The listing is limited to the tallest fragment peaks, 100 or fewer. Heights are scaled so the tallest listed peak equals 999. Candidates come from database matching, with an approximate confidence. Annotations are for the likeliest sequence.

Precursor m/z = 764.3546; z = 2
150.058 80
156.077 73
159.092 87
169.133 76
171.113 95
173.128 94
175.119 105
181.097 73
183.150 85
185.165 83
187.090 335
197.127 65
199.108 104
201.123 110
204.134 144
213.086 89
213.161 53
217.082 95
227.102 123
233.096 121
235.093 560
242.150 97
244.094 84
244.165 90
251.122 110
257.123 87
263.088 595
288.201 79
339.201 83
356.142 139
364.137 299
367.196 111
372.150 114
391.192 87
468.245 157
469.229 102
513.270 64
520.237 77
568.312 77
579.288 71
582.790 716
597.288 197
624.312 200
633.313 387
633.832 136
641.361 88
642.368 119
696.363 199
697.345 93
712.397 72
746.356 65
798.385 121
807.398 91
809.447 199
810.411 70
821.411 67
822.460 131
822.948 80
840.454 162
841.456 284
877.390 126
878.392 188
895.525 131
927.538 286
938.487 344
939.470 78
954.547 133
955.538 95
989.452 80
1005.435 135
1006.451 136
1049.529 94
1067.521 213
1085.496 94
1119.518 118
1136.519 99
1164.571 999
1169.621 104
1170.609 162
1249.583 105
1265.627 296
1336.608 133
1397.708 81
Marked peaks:
171.113 → TP-CO internal
181.097 → TP-H2O internal
185.165 → LV-CO internal
199.108 → TP internal
204.134 → y2
213.161 → LV internal
227.102 → PE internal
233.096 → MT internal
235.093 → a2
263.088 → b2
356.142 → PEE internal
364.137 → b3
367.196 → y3
468.245 → y4
469.229 → PEEL internal
579.288 → y5-H2O
582.790 → y10^2
597.288 → y5
624.312 → y11-H2O^2
633.313 → y11^2
696.363 → y6
809.447 → y7
938.487 → y8
1049.529 → y9-H2O
1067.521 → y9
1164.571 → y10
1265.627 → y11
Leading candidate: MMTPEELVETYGK
Confidence: 99%
Alternative assignments: none in contention
Modifications: none
Calculated monoisotopic mass: 1526.6997 Da
Explained intensity: 52%
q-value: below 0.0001
Another precursor seems to contribute: IRELEAQISELQEDLESER [z=3] - y1 175.119, y3 391.192, y4 520.237, b5 641.361, b6 712.397, b7 840.454, y7 877.390, b10 1169.621

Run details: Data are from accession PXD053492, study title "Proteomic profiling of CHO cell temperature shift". The analysed material came from Cricetulus griseus. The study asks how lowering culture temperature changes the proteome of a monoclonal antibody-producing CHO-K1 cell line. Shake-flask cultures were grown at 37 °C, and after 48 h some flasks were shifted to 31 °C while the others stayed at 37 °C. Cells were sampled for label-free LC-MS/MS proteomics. Conditions of this sample: strain: CHO-K1 (monoclonal antibody producing); material: cells; medium: SFM-II; treatment: 37 °C (no shift). The digestion used trypsin. Spectra from Orbitrap Eclipse, fragmentation method HCD.